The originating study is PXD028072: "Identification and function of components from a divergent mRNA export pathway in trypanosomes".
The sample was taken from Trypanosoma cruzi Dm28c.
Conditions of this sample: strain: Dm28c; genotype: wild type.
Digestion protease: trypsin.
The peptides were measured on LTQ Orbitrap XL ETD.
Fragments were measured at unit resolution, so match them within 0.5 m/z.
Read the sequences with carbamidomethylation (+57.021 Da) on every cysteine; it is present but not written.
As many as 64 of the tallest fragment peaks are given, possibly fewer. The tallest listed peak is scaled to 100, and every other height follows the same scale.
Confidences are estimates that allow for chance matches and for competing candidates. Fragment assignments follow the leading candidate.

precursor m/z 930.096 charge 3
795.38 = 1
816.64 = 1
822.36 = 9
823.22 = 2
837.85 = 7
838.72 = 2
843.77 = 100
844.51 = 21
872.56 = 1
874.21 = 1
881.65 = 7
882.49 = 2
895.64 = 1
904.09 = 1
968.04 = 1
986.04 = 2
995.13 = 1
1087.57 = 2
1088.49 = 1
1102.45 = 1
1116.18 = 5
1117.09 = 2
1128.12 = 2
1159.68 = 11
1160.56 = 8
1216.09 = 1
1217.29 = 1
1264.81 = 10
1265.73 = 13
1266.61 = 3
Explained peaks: {"y21+++": 843.77, "y13++": 844.51, "y17++": 1087.57, "y18++": 1116.18, "y19++": 1159.68, "y21++": 1264.81}
Peptide: FIPISGWQGDNM(+15.99)IDKSENM(+15.99)PWYK
Posterior probability: 0.90
Modified residues: oxidation on M12 and oxidation on M19
Chemical formula: C126H182N30O38S2
Calculated monoisotopic mass: 2787.2673 Da
Share of listed intensity explained: 67%
Cleavages seen: 5 of 22
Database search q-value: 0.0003
Organism: Trypanosoma cruzi
Observed mass: 2787.266 Da
Order taken from the database: F1-I2, P3-I4, W7-D10, N11-K23